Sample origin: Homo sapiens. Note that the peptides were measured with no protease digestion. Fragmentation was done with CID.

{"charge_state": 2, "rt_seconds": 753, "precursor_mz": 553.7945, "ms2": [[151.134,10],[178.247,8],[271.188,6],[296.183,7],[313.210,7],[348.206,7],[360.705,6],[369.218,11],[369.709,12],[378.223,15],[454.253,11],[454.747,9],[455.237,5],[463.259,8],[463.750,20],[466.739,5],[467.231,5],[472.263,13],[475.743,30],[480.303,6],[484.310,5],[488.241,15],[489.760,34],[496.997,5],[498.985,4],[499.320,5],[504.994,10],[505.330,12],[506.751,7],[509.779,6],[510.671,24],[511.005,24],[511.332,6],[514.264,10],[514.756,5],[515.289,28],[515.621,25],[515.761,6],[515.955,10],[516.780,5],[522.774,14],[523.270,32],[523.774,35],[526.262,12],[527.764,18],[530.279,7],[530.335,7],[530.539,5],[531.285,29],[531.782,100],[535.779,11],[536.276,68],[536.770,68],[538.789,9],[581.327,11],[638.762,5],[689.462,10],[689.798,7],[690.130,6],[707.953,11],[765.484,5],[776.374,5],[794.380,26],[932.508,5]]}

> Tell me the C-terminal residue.
Tyrosine, symbol Y.

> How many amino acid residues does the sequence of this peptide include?
9 residues in total.

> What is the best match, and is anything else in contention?
  RRGPNRTSY (0.99)

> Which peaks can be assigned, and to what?
b2-NH3 296.183, b2 313.210, b6-NH3^2+ 360.705, b6^2+ 369.218, b8-H2O^2+ 454.253, b8-NH3^2+ 454.747, b8^2+ 463.259, y8-H2O^2+ 466.739, y8-NH3^2+ 467.231, y8^2+ 475.743, y4 526.262, b5 581.327, y7-H2O 776.374, y7 794.380

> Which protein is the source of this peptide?
Transmembrane protein 39B (TMEM39B, Q9GZU3), residues 4 to 12.

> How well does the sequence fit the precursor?
Taking 553.7943 as the calculated m/z, the error equals +0.3 ppm.